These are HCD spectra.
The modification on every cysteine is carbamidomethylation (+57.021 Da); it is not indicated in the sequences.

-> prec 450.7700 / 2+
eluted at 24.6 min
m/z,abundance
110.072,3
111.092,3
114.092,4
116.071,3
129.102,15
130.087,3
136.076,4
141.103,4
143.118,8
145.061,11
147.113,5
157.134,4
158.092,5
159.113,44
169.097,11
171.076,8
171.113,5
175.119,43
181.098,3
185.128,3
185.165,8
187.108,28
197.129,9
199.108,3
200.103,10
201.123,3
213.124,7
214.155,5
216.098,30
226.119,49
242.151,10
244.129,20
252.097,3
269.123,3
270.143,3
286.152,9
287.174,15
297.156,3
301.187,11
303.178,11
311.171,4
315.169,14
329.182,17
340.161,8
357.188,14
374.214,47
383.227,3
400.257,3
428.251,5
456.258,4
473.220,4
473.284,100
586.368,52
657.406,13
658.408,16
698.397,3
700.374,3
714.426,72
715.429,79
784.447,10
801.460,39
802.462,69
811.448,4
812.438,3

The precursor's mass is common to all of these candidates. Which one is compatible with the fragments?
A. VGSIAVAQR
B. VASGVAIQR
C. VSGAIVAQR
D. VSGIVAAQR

Which one? C, VSGAIVAQR. For the b and y ions, the match counts are 8 for A, 6 for B, 12 for C and 8 for D.

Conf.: high, 90%
Annotation: y4 at 473.284, y7 at 714.426, y5 at 586.368, b3-H2O at 226.119, y3 at 374.214, a2 at 159.113, y1 at 175.119, y8 at 801.460, int. SGA at 216.098, b2 at 187.108, b3 at 244.129, int. SGAI at 329.182, a4 at 287.174, b4 at 315.169, y3-NH3 at 357.188, y6 at 657.406, int. SG at 145.061, y2 at 303.178, b2-H2O at 169.097, int. AQ at 200.103, int. GAI at 242.151, y2-NH3 at 286.152, int. VA-CO at 143.118, y1-NH3 at 158.092, int. VA at 171.113, b5 at 428.251, int. AI-CO at 157.134, y4-NH3 at 456.258, b4-H2O at 297.156, a5 at 400.257, int. AI at 185.128